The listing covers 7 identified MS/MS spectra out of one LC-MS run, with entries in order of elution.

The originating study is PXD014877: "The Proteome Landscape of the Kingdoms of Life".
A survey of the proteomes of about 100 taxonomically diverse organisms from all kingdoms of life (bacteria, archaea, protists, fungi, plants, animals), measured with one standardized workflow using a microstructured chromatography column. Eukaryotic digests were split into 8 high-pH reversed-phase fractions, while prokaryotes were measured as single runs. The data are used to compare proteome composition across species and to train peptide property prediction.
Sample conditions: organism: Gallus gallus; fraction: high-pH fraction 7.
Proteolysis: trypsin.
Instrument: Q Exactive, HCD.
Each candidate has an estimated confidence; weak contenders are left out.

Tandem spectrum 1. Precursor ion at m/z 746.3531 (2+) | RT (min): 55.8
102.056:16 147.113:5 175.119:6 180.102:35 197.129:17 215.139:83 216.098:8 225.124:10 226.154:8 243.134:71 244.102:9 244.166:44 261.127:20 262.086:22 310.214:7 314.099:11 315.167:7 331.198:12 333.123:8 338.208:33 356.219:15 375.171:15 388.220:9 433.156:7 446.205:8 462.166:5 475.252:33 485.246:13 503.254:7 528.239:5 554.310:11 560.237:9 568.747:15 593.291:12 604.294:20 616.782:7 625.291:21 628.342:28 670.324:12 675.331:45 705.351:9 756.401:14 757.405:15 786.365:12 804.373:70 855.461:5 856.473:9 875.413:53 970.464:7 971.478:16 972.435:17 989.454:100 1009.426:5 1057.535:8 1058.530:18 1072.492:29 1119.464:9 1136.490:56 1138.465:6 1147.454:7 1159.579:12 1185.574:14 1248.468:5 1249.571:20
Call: EIIM(ox)NAEAESGSPK
Probability correct: 99%
Not ruled out: n/a
Calculated monoisotopic mass: 1490.6923 Da
Mass error: -0.4 ppm
Explained intensity: 77%
Measured neutral mass: 1490.692 Da
Residues whose order the peaks leave open: E1-I2
Assignments:
102.056 16 a(1)+
147.113 5 y(1)+
175.119 6 unknown
180.102 35 unknown
197.129 17 unknown
215.139 83 a(2)+
216.098 8 unknown
225.124 10 b(2)-H2O+
226.154 8 y(2)-H2O+
243.134 71 b(2)+
244.102 9 unknown
244.166 44 y(2)+
261.127 20 int. IM(ox)
262.086 22 int. M(ox)N
310.214 7 unknown
314.099 11 unknown
315.167 7 unknown
331.198 12 y(3)+
333.123 8 int. M(ox)NA
338.208 33 b(3)-H2O+
356.219 15 b(3)+
375.171 15 int. IM(ox)N
388.220 9 y(4)+
433.156 7 unknown
446.205 8 int. IM(ox)NA
462.166 5 int. M(ox)NAE
475.252 33 y(5)+
485.246 13 b(4)-H2O+
503.254 7 b(4)+
528.239 5 unknown
554.310 11 unknown
560.237 9 y(11)-NH3++
568.747 15 y(11)++
593.291 12 y(12)-CH4SO++
604.294 20 y(6)+
616.782 7 y(12)-NH3++
625.291 21 y(12)++
628.342 28 unknown
670.324 12 b(6)-H2O+
675.331 45 y(7)+
705.351 9 unknown
756.401 14 unknown
757.405 15 unknown
786.365 12 y(8)-H2O+
804.373 70 y(8)+
855.461 5 unknown
856.473 9 unknown
875.413 53 y(9)+
970.464 7 unknown
971.478 16 unknown
972.435 17 y(10)-NH3+
989.454 100 y(10)+
1009.426 5 unknown
1057.535 8 unknown
1058.530 18 unknown
1072.492 29 y(11)-CH4SO+
1119.464 9 y(11)-NH3+
1136.490 56 y(11)+
1138.465 6 unknown
1147.454 7 unknown
1159.579 12 unknown
1185.574 14 y(12)-CH4SO+
1248.468 5 unknown
1249.571 20 y(12)+

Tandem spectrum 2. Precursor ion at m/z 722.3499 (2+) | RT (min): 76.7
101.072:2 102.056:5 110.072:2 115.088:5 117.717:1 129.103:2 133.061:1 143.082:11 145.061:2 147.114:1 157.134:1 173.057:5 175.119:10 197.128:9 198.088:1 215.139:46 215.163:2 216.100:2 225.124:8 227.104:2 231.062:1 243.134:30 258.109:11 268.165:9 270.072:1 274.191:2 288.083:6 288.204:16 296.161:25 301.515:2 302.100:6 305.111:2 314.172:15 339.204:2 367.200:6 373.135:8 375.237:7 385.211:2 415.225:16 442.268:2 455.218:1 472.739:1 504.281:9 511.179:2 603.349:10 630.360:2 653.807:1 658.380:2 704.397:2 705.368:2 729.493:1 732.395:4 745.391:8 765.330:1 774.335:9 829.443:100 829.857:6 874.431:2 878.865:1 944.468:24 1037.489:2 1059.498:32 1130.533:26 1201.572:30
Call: ELAADDPEVETVR
Probability correct: 99%
Not ruled out: n/a
Calculated monoisotopic mass: 1442.6889 Da
Mass error: -2.5 ppm
Explained intensity: 80%
Measured neutral mass: 1442.685 Da
Residues whose order the peaks leave open: E1-L2
Assignments:
101.072 2 unknown
102.056 5 a(1)+
110.072 2 unknown
115.088 5 int. AA-CO
117.717 1 unknown
129.103 2 unknown
133.061 1 unknown
143.082 11 int. AA
145.061 2 unknown
147.114 1 unknown
157.134 1 unknown
173.057 5 unknown
175.119 10 y(1)+
197.128 9 unknown
198.088 1 unknown
215.139 46 a(2)+
215.163 2 unknown
216.100 2 unknown
225.124 8 b(2)-H2O+
227.104 2 int. PE
231.062 1 int. DD
243.134 30 b(2)+
258.109 11 int. AAD
268.165 9 unknown
270.072 1 unknown
274.191 2 y(2)+
288.083 6 unknown
288.204 16 unknown
296.161 25 b(3)-H2O+
301.515 2 unknown
302.100 6 int. ADD
305.111 2 unknown
314.172 15 b(3)+
339.204 2 unknown
367.200 6 b(4)-H2O+
373.135 8 int. AADD
375.237 7 y(3)+
385.211 2 b(4)+
415.225 16 y(7)++
442.268 2 unknown
455.218 1 int. PEVE
472.739 1 y(8)++
504.281 9 y(4)+
511.179 2 unknown
603.349 10 y(5)+
630.360 2 unknown
653.807 1 unknown
658.380 2 unknown
704.397 2 unknown
705.368 2 unknown
729.493 1 unknown
732.395 4 y(6)+
745.391 8 unknown
765.330 1 unknown
774.335 9 unknown
829.443 100 y(7)+
829.857 6 unknown
874.431 2 unknown
878.865 1 unknown
944.468 24 y(8)+
1037.489 2 unknown
1059.498 32 y(9)+
1130.533 26 y(10)+
1201.572 30 y(11)+

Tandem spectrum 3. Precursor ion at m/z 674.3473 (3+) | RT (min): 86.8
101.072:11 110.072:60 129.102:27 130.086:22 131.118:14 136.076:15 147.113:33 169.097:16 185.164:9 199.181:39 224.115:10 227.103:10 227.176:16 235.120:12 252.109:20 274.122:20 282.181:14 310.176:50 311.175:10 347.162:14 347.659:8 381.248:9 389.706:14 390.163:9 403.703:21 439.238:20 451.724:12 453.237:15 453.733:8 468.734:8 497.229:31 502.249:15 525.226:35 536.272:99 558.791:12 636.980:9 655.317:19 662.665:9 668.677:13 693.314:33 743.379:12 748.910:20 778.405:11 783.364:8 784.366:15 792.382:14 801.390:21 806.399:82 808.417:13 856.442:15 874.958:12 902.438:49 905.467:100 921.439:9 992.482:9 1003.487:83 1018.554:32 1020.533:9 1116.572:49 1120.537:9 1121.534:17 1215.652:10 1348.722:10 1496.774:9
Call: LC(cam)NHPALVLTTQHPEYK
Probability correct: 99%
Not ruled out: n/a
Calculated monoisotopic mass: 2020.0200 Da
Mass error: +0.0 ppm
Explained intensity: 79%
Measured neutral mass: 2020.020 Da
Residues whose order the peaks leave open: L1-C2, N3-H4, P5-A6, Q12-H13, P14-E15
Assignments:
101.072 11 immonium Q
110.072 60 immonium H
129.102 27 y(1)-H2O+
130.086 22 y(1)-NH3+
131.118 14 unknown
136.076 15 immonium Y
147.113 33 y(1)+
169.097 16 int. PA
185.164 9 unknown
199.181 39 unknown
224.115 10 int. NH-CO
227.103 10 int. PE
227.176 16 unknown
235.120 12 int. HP
252.109 20 int. NH
274.122 20 b(2)+
282.181 14 int. PAL
310.176 50 y(2)+
311.175 10 unknown
347.162 14 b(6)++
347.659 8 unknown
381.248 9 int. PALV
389.706 14 unknown
390.163 9 unknown
403.703 21 b(7)++
439.238 20 unknown
451.724 12 y(7)++
453.237 15 b(8)++
453.733 8 unknown
468.734 8 unknown
497.229 31 a(4)+
502.249 15 y(8)++
525.226 35 b(4)+
536.272 99 y(4)+
558.791 12 y(9)++
636.980 9 unknown
655.317 19 y(5)-H2O+
662.665 9 unknown
668.677 13 precursor-NH3+++
693.314 33 b(6)+
743.379 12 b(13)++
748.910 20 y(13)++
778.405 11 a(7)+
783.364 8 unknown
784.366 15 y(6)-NH3+
792.382 14 unknown
801.390 21 y(6)+
806.399 82 b(7)+
808.417 13 unknown
856.442 15 b(15)++
874.958 12 unknown
902.438 49 y(7)+
905.467 100 b(8)+
921.439 9 unknown
992.482 9 unknown
1003.487 83 y(8)+
1018.554 32 b(9)+
1020.533 9 unknown
1116.572 49 y(9)+
1120.537 9 unknown
1121.534 17 unknown
1215.652 10 unknown
1348.722 10 unknown
1496.774 9 unknown

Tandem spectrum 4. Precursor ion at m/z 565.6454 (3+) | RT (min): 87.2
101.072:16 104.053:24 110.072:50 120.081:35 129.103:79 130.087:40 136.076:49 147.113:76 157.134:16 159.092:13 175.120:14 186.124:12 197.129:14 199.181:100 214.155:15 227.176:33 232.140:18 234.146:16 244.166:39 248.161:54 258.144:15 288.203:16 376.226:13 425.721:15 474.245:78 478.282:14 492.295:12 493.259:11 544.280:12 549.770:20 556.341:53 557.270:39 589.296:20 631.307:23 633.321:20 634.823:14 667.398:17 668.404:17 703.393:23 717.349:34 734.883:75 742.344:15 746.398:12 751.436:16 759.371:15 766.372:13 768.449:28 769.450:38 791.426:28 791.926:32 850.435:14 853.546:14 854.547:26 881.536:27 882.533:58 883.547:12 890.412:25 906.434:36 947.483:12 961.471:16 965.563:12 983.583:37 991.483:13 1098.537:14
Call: ILSLGLHEEPQPHPK
Probability correct: 99%
Not ruled out: n/a
Calculated monoisotopic mass: 1693.9152 Da
Mass error: -0.5 ppm
Explained intensity: 39%
Measured neutral mass: 1693.914 Da
Residues whose order the peaks leave open: S3-L4, G5-L6, P10-Q11, P12-H13
Assignments:
101.072 16 immonium Q
104.053 24 unknown
110.072 50 immonium H
120.081 35 unknown
129.103 79 y(1)-H2O+
130.087 40 y(1)-NH3+
136.076 49 unknown
147.113 76 y(1)+
157.134 16 unknown
159.092 13 unknown
175.120 14 unknown
186.124 12 unknown
197.129 14 unknown
199.181 100 a(2)+
214.155 15 unknown
227.176 33 b(2)+
232.140 18 unknown
234.146 16 unknown
244.166 39 y(2)+
248.161 54 unknown
258.144 15 int. SLG
288.203 16 unknown
376.226 13 unknown
425.721 15 unknown
474.245 78 unknown
478.282 14 y(4)+
492.295 12 unknown
493.259 11 unknown
544.280 12 unknown
549.770 20 y(9)++
556.341 53 unknown
557.270 39 unknown
589.296 20 unknown
631.307 23 unknown
633.321 20 unknown
634.823 14 y(11)++
667.398 17 unknown
668.404 17 unknown
703.393 23 y(6)+
717.349 34 unknown
734.883 75 y(13)++
742.344 15 unknown
746.398 12 unknown
751.436 16 unknown
759.371 15 unknown
766.372 13 unknown
768.449 28 unknown
769.450 38 unknown
791.426 28 y(14)++
791.926 32 y(14)++ isotope
850.435 14 unknown
853.546 14 unknown
854.547 26 unknown
881.536 27 unknown
882.533 58 unknown
883.547 12 unknown
890.412 25 unknown
906.434 36 unknown
947.483 12 unknown
961.471 16 y(8)+
965.563 12 unknown
983.583 37 unknown
991.483 13 unknown
1098.537 14 y(9)+

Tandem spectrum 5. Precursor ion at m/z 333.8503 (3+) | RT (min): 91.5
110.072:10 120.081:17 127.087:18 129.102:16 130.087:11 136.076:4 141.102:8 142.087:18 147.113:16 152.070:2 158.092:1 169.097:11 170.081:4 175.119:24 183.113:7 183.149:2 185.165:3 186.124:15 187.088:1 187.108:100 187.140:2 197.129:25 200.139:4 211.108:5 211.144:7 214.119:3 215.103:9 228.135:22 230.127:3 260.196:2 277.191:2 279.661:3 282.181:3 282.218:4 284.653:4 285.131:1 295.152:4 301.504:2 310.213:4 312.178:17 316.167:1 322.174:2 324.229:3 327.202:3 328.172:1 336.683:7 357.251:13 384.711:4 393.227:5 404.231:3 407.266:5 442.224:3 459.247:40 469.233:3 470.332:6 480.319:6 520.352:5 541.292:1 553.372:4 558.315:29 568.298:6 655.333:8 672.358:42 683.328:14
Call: DVINVFHR
Probability correct: 99%
Not ruled out: n/a
Calculated monoisotopic mass: 998.5298 Da
Mass error: -0.7 ppm
Explained intensity: 59%
Measured neutral mass: 998.529 Da
Residues whose order the peaks leave open: D1-V2
Assignments:
110.072 10 immonium H
120.081 17 immonium F
127.087 18 unknown
129.102 16 unknown
130.087 11 unknown
136.076 4 unknown
141.102 8 unknown
142.087 18 unknown
147.113 16 unknown
152.070 2 unknown
158.092 1 y(1)-NH3+
169.097 11 unknown
170.081 4 unknown
175.119 24 y(1)+
183.113 7 unknown
183.149 2 unknown
185.165 3 unknown
186.124 15 int. NV-CO
187.088 1 unknown
187.108 100 a(2)+
187.140 2 unknown
197.129 25 unknown
200.139 4 int. IN-CO
211.108 5 unknown
211.144 7 unknown
214.119 3 int. NV
215.103 9 b(2)+
228.135 22 int. IN
230.127 3 y(3)++
260.196 2 unknown
277.191 2 unknown
279.661 3 y(4)++
282.181 3 unknown
282.218 4 unknown
284.653 4 unknown
285.131 1 unknown
295.152 4 y(2)-NH3+
301.504 2 unknown
310.213 4 unknown
312.178 17 y(2)+
316.167 1 unknown
322.174 2 unknown
324.229 3 unknown
327.202 3 int. VIN
328.172 1 precursor-NH3+++
336.683 7 y(5)++
357.251 13 unknown
384.711 4 y(6)-NH3++
393.227 5 y(6)++
404.231 3 unknown
407.266 5 unknown
442.224 3 unknown
459.247 40 y(3)+
469.233 3 unknown
470.332 6 unknown
480.319 6 unknown
520.352 5 unknown
541.292 1 unknown
553.372 4 unknown
558.315 29 y(4)+
568.298 6 unknown
655.333 8 y(5)-NH3+
672.358 42 y(5)+
683.328 14 unknown

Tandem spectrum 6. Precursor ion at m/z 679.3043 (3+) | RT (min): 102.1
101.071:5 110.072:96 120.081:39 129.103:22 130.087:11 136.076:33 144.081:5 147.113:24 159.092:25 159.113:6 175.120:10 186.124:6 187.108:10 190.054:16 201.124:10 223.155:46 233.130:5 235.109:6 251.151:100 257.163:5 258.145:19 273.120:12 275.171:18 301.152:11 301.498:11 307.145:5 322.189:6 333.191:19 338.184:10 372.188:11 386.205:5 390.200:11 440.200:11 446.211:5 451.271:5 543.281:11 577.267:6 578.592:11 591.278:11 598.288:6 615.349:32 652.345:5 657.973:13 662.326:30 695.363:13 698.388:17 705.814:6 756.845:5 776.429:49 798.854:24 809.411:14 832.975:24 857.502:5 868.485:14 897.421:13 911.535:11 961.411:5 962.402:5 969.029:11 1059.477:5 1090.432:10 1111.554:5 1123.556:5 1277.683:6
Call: (ac)-M(ox)LHWGYDEHNGPAHWK
Probability correct: 90%
Not ruled out: n/a
Calculated monoisotopic mass: 2034.8795 Da
Mass error: +5.7 ppm
Explained intensity: 34%
Measured neutral mass: 2034.891 Da
Residues whose order the peaks leave open: G5-E8, G11-H14
Assignments:
101.071 5 unknown
110.072 96 immonium H
120.081 39 unknown
129.103 22 y(1)-H2O+
130.087 11 y(1)-NH3+
136.076 33 immonium Y
144.081 5 unknown
147.113 24 y(1)+
159.092 25 immonium W
159.113 6 unknown
175.120 10 unknown
186.124 6 unknown
187.108 10 unknown
190.054 16 b(1)+
201.124 10 unknown
223.155 46 unknown
233.130 5 unknown
235.109 6 unknown
251.151 100 unknown
257.163 5 unknown
258.145 19 unknown
273.120 12 unknown
275.171 18 unknown
301.152 11 unknown
301.498 11 unknown
307.145 5 unknown
322.189 6 unknown
333.191 19 y(2)+
338.184 10 unknown
372.188 11 unknown
386.205 5 unknown
390.200 11 unknown
440.200 11 b(3)+
446.211 5 unknown
451.271 5 unknown
543.281 11 unknown
577.267 6 unknown
578.592 11 y(14)+++
591.278 11 unknown
598.288 6 unknown
615.349 32 unknown
652.345 5 unknown
657.973 13 precursor-CH4SO+++
662.326 30 unknown
695.363 13 y(6)+
698.388 17 unknown
705.814 6 y(12)++
756.845 5 unknown
776.429 49 unknown
798.854 24 y(13)++
809.411 14 y(7)+
832.975 24 unknown
857.502 5 unknown
868.485 14 unknown
897.421 13 unknown
911.535 11 unknown
961.411 5 unknown
962.402 5 unknown
969.029 11 unknown
1059.477 5 unknown
1090.432 10 b(8)+
1111.554 5 unknown
1123.556 5 unknown
1277.683 6 unknown

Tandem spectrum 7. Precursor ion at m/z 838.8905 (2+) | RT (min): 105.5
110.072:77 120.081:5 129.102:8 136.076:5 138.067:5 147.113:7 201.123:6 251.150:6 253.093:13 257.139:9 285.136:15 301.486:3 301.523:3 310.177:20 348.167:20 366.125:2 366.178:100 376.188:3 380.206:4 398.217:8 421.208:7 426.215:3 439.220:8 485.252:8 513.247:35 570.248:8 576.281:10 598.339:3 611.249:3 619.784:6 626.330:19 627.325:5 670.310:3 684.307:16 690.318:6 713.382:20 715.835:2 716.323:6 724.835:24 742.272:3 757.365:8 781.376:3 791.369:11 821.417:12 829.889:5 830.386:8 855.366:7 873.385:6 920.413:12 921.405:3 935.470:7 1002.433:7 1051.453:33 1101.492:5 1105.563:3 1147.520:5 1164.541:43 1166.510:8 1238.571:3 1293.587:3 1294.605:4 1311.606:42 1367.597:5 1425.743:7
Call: DLHFLMETNHEYK
Probability correct: 99%
Not ruled out: n/a
Calculated monoisotopic mass: 1675.7664 Da
Mass error: +0.0 ppm
Explained intensity: 81%
Measured neutral mass: 1675.766 Da
Residues whose order the peaks leave open: none
Assignments:
110.072 77 immonium H
120.081 5 immonium F
129.102 8 y(1)-H2O+
136.076 5 immonium Y
138.067 5 unknown
147.113 7 y(1)+
201.123 6 a(2)+
251.150 6 int. LH
253.093 13 unknown
257.139 9 int. HF-CO
285.136 15 int. HF
301.486 3 unknown
301.523 3 unknown
310.177 20 y(2)+
348.167 20 b(3)-H2O+
366.125 2 unknown
366.178 100 b(3)+
376.188 3 unknown
380.206 4 unknown
398.217 8 int. LHF
421.208 7 y(3)-H2O+
426.215 3 unknown
439.220 8 y(3)+
485.252 8 a(4)+
513.247 35 b(4)+
570.248 8 unknown
576.281 10 y(4)+
598.339 3 a(5)+
611.249 3 unknown
619.784 6 b(10)++
626.330 19 b(5)+
627.325 5 unknown
670.310 3 unknown
684.307 16 b(11)++
690.318 6 y(5)+
713.382 20 unknown
715.835 2 y(11)-H2O++
716.323 6 y(11)-NH3++
724.835 24 y(11)++
742.272 3 unknown
757.365 8 b(6)+
781.376 3 y(12)++
791.369 11 y(6)+
821.417 12 unknown
829.889 5 precursor-H2O++
830.386 8 precursor-NH3++
855.366 7 unknown
873.385 6 unknown
920.413 12 y(7)+
921.405 3 unknown
935.470 7 unknown
1002.433 7 unknown
1051.453 33 y(8)+
1101.492 5 b(9)+
1105.563 3 unknown
1147.520 5 y(9)-NH3+
1164.541 43 y(9)+
1166.510 8 unknown
1238.571 3 b(10)+
1293.587 3 y(10)-H2O+
1294.605 4 unknown
1311.606 42 y(10)+
1367.597 5 b(11)+
1425.743 7 unknown